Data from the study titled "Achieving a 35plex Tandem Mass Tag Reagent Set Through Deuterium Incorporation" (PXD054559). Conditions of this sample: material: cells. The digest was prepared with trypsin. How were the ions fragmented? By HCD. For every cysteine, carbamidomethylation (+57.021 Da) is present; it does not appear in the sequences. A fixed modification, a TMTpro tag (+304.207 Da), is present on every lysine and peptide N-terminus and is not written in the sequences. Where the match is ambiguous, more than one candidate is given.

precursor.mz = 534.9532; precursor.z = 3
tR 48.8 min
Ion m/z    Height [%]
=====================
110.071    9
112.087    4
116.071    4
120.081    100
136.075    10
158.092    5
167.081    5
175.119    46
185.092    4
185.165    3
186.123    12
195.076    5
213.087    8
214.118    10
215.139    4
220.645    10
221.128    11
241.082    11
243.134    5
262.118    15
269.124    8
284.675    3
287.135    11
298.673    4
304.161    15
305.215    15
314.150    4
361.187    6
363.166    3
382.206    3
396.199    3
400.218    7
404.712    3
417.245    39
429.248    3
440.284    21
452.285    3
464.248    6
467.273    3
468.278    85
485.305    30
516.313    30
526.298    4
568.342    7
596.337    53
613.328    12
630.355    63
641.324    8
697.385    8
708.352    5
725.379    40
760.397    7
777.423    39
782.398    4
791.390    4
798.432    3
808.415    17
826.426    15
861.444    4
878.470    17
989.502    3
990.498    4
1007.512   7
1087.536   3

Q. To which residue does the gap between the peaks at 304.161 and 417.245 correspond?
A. The match is leucine or isoleucine (L/I): gap 113.084, residue mass 113.084.

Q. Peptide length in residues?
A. 10 residues in total.

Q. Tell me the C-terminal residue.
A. That is arginine (R).

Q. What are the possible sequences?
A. YQETFNVIER - 99%

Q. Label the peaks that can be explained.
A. 175.119 y1; 304.161 y2; 417.245 y3; 516.313 y4; 630.355 y5; 777.423 y6; 878.470 y7; 1007.512 y8; 468.278 b1; 596.337 b2; 725.379 b3; 826.426 b4; 1087.536 b6; 158.092 y1-NH3; 287.135 y2-NH3; 400.218 y3-NH3; 613.328 y5-NH3; 760.397 y6-NH3; 861.444 y7-NH3; 989.502 y8-H2O; 708.352 b3-NH3; 808.415 b4-H2O; 440.284 a1; 568.342 a2; 697.385 a3; 798.432 a4; 186.123 int(NV-CO); 214.118 int(NV); 215.139 int(IE-CO); 243.134 int(IE); 262.118 int(FN); 361.187 int(FNV); 363.166 int(TFN); 112.087 imm(R-NH3); 120.081 imm(F); 136.075 imm(Y); 305.215 cleaved tag

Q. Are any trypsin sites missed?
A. It has none.